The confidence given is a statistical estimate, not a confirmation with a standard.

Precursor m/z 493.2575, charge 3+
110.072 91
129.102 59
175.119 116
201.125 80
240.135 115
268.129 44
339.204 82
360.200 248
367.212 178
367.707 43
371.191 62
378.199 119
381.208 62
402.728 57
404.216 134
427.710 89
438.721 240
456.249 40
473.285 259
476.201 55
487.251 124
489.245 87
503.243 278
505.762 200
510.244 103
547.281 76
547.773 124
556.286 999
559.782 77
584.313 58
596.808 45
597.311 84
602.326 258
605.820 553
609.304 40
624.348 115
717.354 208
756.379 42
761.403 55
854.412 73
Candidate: [-17.0265]-QGVVTRHDELANR, firm
PTMs: cyclisation to pyroglutamate on the N-terminus; Elemental formula: C61H100N22O21; Monoisotopic mass: 1476.7433 Da; Mass error: +5.0 ppm; Share of listed intensity explained: 85%; Backbone bonds with an ion: 10 of 12; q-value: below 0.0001; Order taken from the database: G2-V3, A11-N12
Matched peaks: {"175.119": "y1+", "360.200": "y3+", "473.285": "y4+", "602.326": "y5+", "717.354": "y6+", "854.412": "y7+", "427.710": "y7++", "505.762": "y8++", "556.286": "y9++", "605.820": "y10++", "404.216": "y10+++", "456.249": "y12+++", "268.129": "b3+", "624.348": "b6+", "761.403": "b7+", "381.208": "b7++", "438.721": "b8++", "503.243": "b9++", "559.782": "b10++", "584.313": "y5-H2O+", "547.281": "y9-H2O++", "547.773": "y9-NH3++", "597.311": "y10-NH3++", "240.135": "a3+", "487.251": "prec-H2O+++", "201.125": "internal-VT", "510.244": "internal-TRHD", "110.072": "immonium H"}

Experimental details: Species in the dataset: Nitratidesulfovibrio vulgaris str. Hildenborough and Methanococcus maripaludis S2. Experimental condition: material: whole cells; medium: CCMA medium, anaerobic, 37 °C; time: stationary phase. The peptides come from proteins digested with trypsin. Spectra were recorded on Orbitrap Exploris 480 using HCD fragmentation.